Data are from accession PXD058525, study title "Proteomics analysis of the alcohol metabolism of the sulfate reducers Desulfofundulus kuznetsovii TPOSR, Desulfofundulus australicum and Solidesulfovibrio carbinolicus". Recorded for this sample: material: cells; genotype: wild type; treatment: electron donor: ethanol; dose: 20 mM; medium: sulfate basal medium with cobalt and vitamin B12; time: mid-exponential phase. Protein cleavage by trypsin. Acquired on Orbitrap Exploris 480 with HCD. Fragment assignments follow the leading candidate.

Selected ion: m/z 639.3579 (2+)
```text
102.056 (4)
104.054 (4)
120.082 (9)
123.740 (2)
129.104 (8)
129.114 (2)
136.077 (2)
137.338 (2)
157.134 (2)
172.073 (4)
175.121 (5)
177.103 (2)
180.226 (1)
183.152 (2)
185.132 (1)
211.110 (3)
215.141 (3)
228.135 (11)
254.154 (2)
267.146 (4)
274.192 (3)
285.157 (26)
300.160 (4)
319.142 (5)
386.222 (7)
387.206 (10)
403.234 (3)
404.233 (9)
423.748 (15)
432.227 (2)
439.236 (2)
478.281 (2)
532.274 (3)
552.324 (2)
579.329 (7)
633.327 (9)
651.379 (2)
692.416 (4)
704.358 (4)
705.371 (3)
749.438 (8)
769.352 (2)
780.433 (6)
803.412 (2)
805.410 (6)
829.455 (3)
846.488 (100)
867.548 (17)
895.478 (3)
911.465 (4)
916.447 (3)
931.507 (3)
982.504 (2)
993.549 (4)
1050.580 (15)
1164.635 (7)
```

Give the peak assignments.
120.082 [Imm-F] | 129.114 [Imm-R] | 172.073 [NG internal] | 175.121 [y1] | 211.110 [b2-NH3] | 215.141 [IT internal] | 228.135 [b2] | 267.146 [b3-H2O] | 285.157 [b3] | 319.142 [NGF internal] | 404.233 [y3-NH3] | 423.748 [y8++] | 432.227 [b4] | 478.281 [y4] | 579.329 [y5] | 692.416 [y6] | 749.438 [y7] | 829.455 [y8-NH3] | 846.488 [y8] | 993.549 [y9] | 1050.580 [y10] | 1164.635 [y11]

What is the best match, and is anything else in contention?
INGFPGITGVFR
Reliability: very strong, 99%
Probably co-isolated: SLTHIVEMAETATEEVR/3 at m/z 639.32, with 403.234 [y3] | 439.236 [b4] | 532.274 [y4] | 633.327 [y5] | 704.358 [y6] | 780.433 [b7] | 805.410 [y7] | 982.504 [b9]